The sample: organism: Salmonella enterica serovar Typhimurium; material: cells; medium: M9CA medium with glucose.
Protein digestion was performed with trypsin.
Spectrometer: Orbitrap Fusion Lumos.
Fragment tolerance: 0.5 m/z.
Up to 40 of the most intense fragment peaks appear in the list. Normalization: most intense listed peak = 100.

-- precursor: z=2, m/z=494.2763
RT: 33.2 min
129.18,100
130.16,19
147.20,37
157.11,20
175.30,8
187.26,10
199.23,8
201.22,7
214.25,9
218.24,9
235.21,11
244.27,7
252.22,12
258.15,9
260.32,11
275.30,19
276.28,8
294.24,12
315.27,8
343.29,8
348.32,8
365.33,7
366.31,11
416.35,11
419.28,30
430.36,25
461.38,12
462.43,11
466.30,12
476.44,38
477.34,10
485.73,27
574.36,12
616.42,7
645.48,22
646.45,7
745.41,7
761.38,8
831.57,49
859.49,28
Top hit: GVGEAIADKK
Certainty: near certain, 99%
Other candidates: nothing close
Chemical formula: C42H74N12O15
Calculated mass: 986.5397 Da
Mass error: -1.6 ppm
Bond coverage: 7 of 9
Observed mass: 986.538 Da
Explained peaks: {"a2": 129.18, "y8": 831.57, "y1": 147.20, "y6": 645.48, "b2": 157.11, "y2": 275.30, "y5": 574.36, "y4": 461.38, "y8++": 416.35, "b3": 214.25, "b4": 343.29, "a4": 315.27, "y6 isotope": 646.45}